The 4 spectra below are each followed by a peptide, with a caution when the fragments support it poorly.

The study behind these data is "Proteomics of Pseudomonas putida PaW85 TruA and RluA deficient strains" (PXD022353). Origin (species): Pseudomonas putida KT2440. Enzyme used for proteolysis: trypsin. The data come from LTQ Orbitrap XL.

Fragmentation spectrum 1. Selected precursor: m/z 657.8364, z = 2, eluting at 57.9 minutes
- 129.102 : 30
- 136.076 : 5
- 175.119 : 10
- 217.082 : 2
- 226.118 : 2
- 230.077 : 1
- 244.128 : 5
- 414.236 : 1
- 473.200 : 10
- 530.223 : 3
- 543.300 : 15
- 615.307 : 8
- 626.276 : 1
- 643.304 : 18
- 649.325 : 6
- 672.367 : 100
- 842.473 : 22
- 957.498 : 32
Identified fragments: y(1) 175.119, y(6) 672.367, y(8) 842.473, y(9) 957.498, y(10)^2 543.300, b(2) 230.077, b(4) 473.200, b(5) 530.223, b(6) 643.304, b(6)-NH3 626.276, a(6) 615.307, parent-NH3^2 649.325, int(DK) 244.128, int(KDGI) 414.236
Candidate sequences:
* NDKDGIPATVER	very strong, 99%
Bonds covered: 6 of 11
From protein: Large ribosomal subunit protein uL2 (rplB, Q88QN2)
Species: Pseudomonas putida
Measured neutral mass: 1313.658 Da

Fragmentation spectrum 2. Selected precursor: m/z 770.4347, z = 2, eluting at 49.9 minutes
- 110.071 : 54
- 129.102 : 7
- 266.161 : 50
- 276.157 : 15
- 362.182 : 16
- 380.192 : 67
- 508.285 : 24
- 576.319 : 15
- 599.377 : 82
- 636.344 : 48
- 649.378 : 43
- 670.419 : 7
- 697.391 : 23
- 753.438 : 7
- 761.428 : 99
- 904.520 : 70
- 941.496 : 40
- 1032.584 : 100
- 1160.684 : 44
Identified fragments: y(2) 276.157, y(5) 599.377, y(6) 670.419, y(8) 904.520, y(10) 1032.584, y(11) 1160.684, y(12)^2 649.378, b(3) 380.192, b(4) 508.285, b(6) 636.344, b(9) 941.496, b(11)^2 576.319, b(13)^2 697.391, y(1)-H2O 129.102, b(3)-H2O 362.182, parent-H2O^2 761.428, int(HK) 266.161, H immonium 110.071
Candidate sequences:
* ELHKGAPHAPLIEK	weak, 50%
* ELHKGAPHAPLLEK	weak, 50%
Measured neutral mass: 1538.855 Da

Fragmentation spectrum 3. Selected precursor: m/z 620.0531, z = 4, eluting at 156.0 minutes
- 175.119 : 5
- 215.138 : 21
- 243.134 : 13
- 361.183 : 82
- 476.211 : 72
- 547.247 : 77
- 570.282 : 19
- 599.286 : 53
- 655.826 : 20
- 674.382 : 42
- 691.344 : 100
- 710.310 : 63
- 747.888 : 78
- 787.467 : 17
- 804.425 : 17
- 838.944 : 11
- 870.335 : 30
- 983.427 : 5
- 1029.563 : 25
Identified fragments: y(1) 175.119, y(3) 361.183, y(4) 476.211, y(5) 547.247, y(6) 710.310, y(7) 870.335, y(8) 983.427, b(2) 243.134, b(10)^2 599.286, b(11)^2 655.826, b(12)^2 691.344, b(13)^2 747.888, b(14)^2 804.425, a(2) 215.138
Candidate sequences:
* IEYDPNRTAHIALLC[+57.0215]YADGER	very strong, 99%
Bonds covered: 11 of 20
From protein: Large ribosomal subunit protein uL2 (rplB, Q88QN2)
Species: Pseudomonas putida
Measured neutral mass: 2476.183 Da

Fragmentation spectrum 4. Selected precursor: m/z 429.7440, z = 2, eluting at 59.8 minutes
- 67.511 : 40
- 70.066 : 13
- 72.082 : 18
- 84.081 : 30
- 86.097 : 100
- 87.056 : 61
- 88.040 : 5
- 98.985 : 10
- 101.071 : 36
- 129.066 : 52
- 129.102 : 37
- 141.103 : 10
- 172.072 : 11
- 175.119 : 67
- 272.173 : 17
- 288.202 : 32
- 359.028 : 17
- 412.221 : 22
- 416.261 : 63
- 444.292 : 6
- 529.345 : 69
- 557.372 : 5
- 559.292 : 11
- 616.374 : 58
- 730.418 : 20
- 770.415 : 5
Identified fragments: y(1) 175.119, y(2) 288.202, y(3) 416.261, y(4) 529.345, y(5) 616.374, y(6) 730.418, b(2) 129.066, y(7)-NH3 770.415, a(2) 101.071, int(GN) 172.072, L/I immonium 86.097, N immonium 87.056
Candidate sequences:
* AGNSLQLR	very strong, 99%
Bonds covered: 6 of 7
From protein: Large ribosomal subunit protein uL2 (rplB, Q88QN2)
Species: Pseudomonas putida
Measured neutral mass: 857.473 Da